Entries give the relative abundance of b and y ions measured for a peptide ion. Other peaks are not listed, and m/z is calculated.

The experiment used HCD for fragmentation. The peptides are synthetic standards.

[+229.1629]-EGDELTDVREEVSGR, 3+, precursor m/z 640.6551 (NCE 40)
175.119 = 29% = y1
232.140 = 3% = y2
319.172 = 4% = y3
359.213 = 6% = b1
416.234 = 2% = b2
416.717 = 4% = y7++
418.241 = 9% = y4
466.251 = 100% = y8++
523.765 = 2% = y9++
531.261 = 24% = b3
547.283 = 7% = y5
630.831 = 5% = y11++
660.304 = 25% = b4
676.326 = 16% = y6
695.352 = 7% = y12++
751.862 = 7% = b11++
773.388 = 9% = b5
832.427 = 2% = y7
873.423 = 4% = b14++
874.436 = 6% = b6
931.496 = 3% = y8
989.462 = 28% = b7
1088.531 = 2% = b8

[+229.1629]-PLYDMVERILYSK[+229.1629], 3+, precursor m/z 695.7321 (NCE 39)
327.223 = 2% = b1
376.276 = 28% = y1
440.307 = 26% = b2
463.308 = 51% = y2
504.824 = 33% = y6++
569.345 = 4% = y7++
603.370 = 15% = b3
617.329 = 27% = b8++
618.879 = 5% = y8++
626.371 = 64% = y3
673.871 = 4% = b9++
684.400 = 100% = y9++
718.397 = 96% = b4
730.413 = 5% = b10++
739.455 = 50% = y4
741.913 = 12% = y10++
811.944 = 5% = b11++
823.445 = 21% = y11++
849.438 = 49% = b5
852.539 = 32% = y5
855.460 = 4% = b12++
879.987 = 12% = y12++
948.506 = 30% = b6
1008.640 = 4% = y6
1077.549 = 18% = b7
1137.683 = 2% = y7
1236.751 = 2% = y8
1367.792 = 4% = y9
1482.819 = 4% = y10
1622.881 = 1% = b11
1645.882 = 3% = y11

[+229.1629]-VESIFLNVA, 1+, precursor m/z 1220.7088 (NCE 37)
329.239 = 27% = b1
458.281 = 51% = b2
545.313 = 100% = b3
658.397 = 63% = b4
805.466 = 52% = b5
918.550 = 18% = b6
1032.593 = 15% = b7
1131.661 = 1% = b8

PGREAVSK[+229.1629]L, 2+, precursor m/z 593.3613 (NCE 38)
155.081 = 11% = b2
311.183 = 58% = b3
440.225 = 32% = b4
489.360 = 23% = y2
511.262 = 11% = b5
516.324 = 32% = y7++
527.814 = 46% = b8++
544.835 = 23% = y8++
576.392 = 100% = y3
610.331 = 14% = b6
675.460 = 58% = y4
697.363 = 7% = b7
746.497 = 54% = y5
875.540 = 68% = y6

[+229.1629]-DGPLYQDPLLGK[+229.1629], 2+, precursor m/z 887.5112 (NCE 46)
345.197 = 100% = b1
376.276 = 30% = y1
402.219 = 62% = b2
433.297 = 63% = y2
499.271 = 42% = b3
546.381 = 35% = y3
612.355 = 60% = b4
659.465 = 9% = y4
756.518 = 42% = y5
775.419 = 21% = b5
871.545 = 2% = y6
903.477 = 9% = b6
1018.504 = 23% = b7

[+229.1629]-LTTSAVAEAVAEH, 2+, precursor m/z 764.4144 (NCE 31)
156.077 = 100% = y1
285.119 = 21% = y2
343.254 = 9% = b1
356.156 = 33% = y3
444.302 = 5% = b2
455.225 = 8% = y4
526.262 = 6% = y5
545.350 = 5% = b3
632.382 = 6% = b4
655.305 = 2% = y6
703.419 = 21% = b5
726.342 = 3% = y7
802.487 = 28% = b6
873.524 = 15% = b7
1002.567 = 20% = b8
1073.604 = 25% = b9
1172.672 = 15% = b10
1185.575 = 1% = y12
1243.710 = 10% = b11
1372.752 = 11% = b12

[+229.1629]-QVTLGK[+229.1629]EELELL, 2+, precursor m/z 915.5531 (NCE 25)
358.229 = 13% = b1
457.297 = 10% = b2
543.358 = 6% = b6++
558.345 = 6% = b3
607.879 = 8% = b7++
671.429 = 9% = b4
672.400 = 21% = b8++
728.450 = 3% = b5
728.942 = 24% = b9++
793.464 = 83% = b10++
850.006 = 100% = b11++
1085.708 = 2% = b6
1159.677 = 7% = y8
1272.761 = 3% = y9
1373.809 = 6% = y10
1472.877 = 6% = y11